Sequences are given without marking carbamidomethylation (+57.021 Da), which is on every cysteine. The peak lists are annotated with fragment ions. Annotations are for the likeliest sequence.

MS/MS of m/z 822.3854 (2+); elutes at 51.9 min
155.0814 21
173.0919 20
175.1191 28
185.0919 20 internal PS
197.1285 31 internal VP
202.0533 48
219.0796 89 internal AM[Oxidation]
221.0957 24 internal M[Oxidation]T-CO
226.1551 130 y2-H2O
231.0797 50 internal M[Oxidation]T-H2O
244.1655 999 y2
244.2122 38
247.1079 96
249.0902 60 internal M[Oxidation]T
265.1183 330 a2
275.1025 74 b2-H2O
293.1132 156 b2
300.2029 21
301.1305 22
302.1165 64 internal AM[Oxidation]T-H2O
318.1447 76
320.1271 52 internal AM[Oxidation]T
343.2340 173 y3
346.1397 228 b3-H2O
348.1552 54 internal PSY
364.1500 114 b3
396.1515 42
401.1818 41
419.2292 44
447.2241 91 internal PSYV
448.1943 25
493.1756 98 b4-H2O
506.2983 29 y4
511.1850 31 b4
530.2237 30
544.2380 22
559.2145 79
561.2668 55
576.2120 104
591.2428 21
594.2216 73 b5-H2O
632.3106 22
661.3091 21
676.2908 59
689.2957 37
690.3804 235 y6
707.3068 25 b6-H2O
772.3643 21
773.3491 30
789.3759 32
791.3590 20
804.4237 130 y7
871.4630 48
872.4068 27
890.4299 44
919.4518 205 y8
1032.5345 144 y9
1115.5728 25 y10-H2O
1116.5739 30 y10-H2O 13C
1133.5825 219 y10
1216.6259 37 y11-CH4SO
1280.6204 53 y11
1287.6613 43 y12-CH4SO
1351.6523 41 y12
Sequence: EYAM[Oxidation]TLDNPSYVPK (99%)
Modified residues: oxidation on M4; Elemental formula: C73H110N16O25S; Calculated mass: 1642.7549 Da; Precursor mass error: +0.8 ppm; Bond coverage: 10 of 13; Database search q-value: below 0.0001; Taxon: Entamoeba histolytica; Measured neutral mass: 1642.756 Da

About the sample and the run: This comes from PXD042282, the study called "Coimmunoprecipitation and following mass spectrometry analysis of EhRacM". Taxon: Entamoeba histolytica HM-1:IMSS. Sample details: strain: HM-1:IMSS; material: trophozoites; genotype: empty vector (pEhEx-HA mock); treatment: DSP crosslinking; medium: BIS medium; extract: anti-HA co-immunoprecipitation eluate. enzyme=trypsin. Acquisition instrument: Orbitrap Fusion Lumos.